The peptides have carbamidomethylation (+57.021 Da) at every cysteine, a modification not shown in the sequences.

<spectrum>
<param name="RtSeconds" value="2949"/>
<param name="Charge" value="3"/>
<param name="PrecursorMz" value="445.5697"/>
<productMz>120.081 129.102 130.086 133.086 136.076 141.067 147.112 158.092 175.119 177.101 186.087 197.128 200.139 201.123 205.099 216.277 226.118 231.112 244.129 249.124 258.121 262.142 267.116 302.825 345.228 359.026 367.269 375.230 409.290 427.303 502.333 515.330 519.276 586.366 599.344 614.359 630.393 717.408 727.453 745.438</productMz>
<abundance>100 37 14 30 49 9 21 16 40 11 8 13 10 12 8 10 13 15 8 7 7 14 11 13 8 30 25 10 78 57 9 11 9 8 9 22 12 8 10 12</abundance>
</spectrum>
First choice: GGAAGFELLDKEK (90%)
Modified residues: none | Bonds covered: 4 of 12 | From protein: Flagellar M-ring protein (fliF, B4EYL5) | Protein positions: 110-122 | Neutral mass: 1333.687 Da | Order taken from the database: G1-A3, A4-E7, D10-E12
Peaks accounted for: {"120.081": "Imm-F", "129.102": "y1-H2O", "130.086": "y1-NH3", "147.112": "y1", "158.092": "a3", "186.087": "b3", "519.276": "y4", "614.359": "y5-H2O", "745.438": "y6"}

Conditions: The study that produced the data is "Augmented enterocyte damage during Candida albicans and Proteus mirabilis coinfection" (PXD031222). The study covers Candida albicans and Proteus mirabilis HI4320. Sample details: strain: HI4320; medium: KBM cell culture medium; treatment: none (unconditioned medium); time: 5 h. Peptides were produced with trypsin as the protease. The instrument was Q Exactive HF.